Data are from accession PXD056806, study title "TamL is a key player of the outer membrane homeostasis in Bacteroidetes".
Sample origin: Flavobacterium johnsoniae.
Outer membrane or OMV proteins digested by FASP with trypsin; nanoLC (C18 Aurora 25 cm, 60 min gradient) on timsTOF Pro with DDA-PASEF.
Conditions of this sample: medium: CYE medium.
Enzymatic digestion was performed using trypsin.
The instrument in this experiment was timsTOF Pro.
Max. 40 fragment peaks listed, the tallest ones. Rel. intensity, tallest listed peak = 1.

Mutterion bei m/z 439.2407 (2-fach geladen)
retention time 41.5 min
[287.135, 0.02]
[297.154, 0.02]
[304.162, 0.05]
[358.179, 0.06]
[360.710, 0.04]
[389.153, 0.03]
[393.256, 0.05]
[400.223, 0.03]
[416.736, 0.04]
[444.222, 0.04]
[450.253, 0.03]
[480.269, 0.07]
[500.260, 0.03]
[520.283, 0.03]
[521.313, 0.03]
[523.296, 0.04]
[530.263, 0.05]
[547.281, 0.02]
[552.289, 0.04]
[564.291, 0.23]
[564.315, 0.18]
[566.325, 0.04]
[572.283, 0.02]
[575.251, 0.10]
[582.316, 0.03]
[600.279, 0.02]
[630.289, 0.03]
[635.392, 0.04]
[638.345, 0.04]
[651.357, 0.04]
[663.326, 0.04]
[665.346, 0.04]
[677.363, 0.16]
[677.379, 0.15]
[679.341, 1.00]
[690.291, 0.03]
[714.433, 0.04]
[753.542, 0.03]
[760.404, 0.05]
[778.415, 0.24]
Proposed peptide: VVDFIER
Conf.: near certain
Modified residues: none
Molecular formula: C40H64N10O12
Precursor error: -4.2 ppm
Share of listed intensity explained: 49%
Backbone bonds with an ion: 4 of 6
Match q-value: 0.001
Protein: UDP-N-acetylglucosamine--N-acetylmuramyl-(pentapeptide) pyrophosphoryl-undecaprenol N-acetylglucosamine transferase (murG, A5FIY3)
Residues: 246-252
Species: Flavobacterium johnsoniae
Neutral mass: 876.467 Da
Fragment assignments:
[287.135, 0.02] y2-NH3
[297.154, 0.02] unknown
[304.162, 0.05] y2
[358.179, 0.06] unknown
[360.710, 0.04] unknown
[389.153, 0.03] unknown
[393.256, 0.05] unknown
[400.223, 0.03] y3-NH3
[416.736, 0.04] unknown
[444.222, 0.04] unknown
[450.253, 0.03] unknown
[480.269, 0.07] unknown
[500.260, 0.03] unknown
[520.283, 0.03] unknown
[521.313, 0.03] unknown
[523.296, 0.04] unknown
[530.263, 0.05] unknown
[547.281, 0.02] y4-NH3
[552.289, 0.04] unknown
[564.291, 0.23] unknown
[564.315, 0.18] y4
[566.325, 0.04] unknown
[572.283, 0.02] unknown
[575.251, 0.10] unknown
[582.316, 0.03] unknown
[600.279, 0.02] unknown
[630.289, 0.03] unknown
[635.392, 0.04] unknown
[638.345, 0.04] unknown
[651.357, 0.04] unknown
[663.326, 0.04] unknown
[665.346, 0.04] unknown
[677.363, 0.16] unknown
[677.379, 0.15] unknown
[679.341, 1.00] y5
[690.291, 0.03] unknown
[714.433, 0.04] unknown
[753.542, 0.03] unknown
[760.404, 0.05] y6-H2O
[778.415, 0.24] y6